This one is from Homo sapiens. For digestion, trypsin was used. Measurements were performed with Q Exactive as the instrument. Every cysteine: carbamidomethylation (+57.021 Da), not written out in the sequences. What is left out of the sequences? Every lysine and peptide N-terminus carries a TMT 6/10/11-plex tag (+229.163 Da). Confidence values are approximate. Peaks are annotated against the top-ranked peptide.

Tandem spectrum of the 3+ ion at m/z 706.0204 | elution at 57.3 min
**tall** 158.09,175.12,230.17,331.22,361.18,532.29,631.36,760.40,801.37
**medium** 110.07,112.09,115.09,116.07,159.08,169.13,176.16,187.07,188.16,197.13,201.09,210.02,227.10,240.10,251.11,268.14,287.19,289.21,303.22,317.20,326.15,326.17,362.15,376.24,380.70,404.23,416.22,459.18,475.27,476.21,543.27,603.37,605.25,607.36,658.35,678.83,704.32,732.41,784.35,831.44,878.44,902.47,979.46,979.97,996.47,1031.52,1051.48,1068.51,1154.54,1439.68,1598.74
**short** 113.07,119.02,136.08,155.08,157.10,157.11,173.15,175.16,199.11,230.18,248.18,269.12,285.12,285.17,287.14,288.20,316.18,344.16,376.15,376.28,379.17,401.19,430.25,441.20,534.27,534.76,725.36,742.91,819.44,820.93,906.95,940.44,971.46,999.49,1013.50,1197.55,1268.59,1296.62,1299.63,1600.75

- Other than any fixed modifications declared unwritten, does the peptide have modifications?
  No, nothing to report.

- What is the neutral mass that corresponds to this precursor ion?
  In daltons, 2115.039, from (m/z − 1.00728) × 3.

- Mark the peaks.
  R-NH3 immonium at 112.09, int. GV at 157.10, y1-H2O at 157.11, y1-NH3 at 158.09, int. SA at 159.08, int. PV-CO at 169.13, y1 at 175.12, int. GE at 187.07, int. PV at 197.13, int. EA at 201.09, cleaved tag at 230.17, int. QR at 285.17, y2-NH3 at 287.14, a1 at 289.21, b1 at 317.20, int. PVE at 326.17, y3-NH3 at 344.16, y3 at 361.18, a2 at 376.24, y7 2+ at 401.19, b2 at 404.23, int. PVED at 441.20, y4-NH3 at 459.18, b3 at 475.27, y4 at 476.21, b4 at 532.29, y9-H2O 2+ at 534.27, y9-NH3 2+ at 534.76, y9 2+ at 543.27, a5 at 603.37, y5 at 605.25, b5 at 631.36, b11 2+ at 658.35, y12 2+ at 678.83, y6 at 704.32, a6 at 732.41, b6 at 760.40, y7 at 801.37, b14 2+ at 820.93, b7 at 831.44, b15 2+ at 878.44, b8 at 902.47, b16 2+ at 906.95, y8-NH3 at 940.44, b9-H2O at 1013.50, b9 at 1031.52, y9-NH3 at 1068.51, y10-NH3 at 1197.55, y11-NH3 at 1268.59

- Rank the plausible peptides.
  SSAGVEAAEQRPVEDGER 99%

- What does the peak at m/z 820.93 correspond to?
  m/z 820.93 = b14 2+; the first 14 residues (SSAGVEAAEQRPVE), charge 2+.

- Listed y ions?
  y1, y3, y4, y5, y6, y7, y9 and y12.

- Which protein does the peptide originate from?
  Phostensin (PPP1R18, Q6NYC8), residues 307 to 324.

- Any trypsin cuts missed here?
  No site was missed.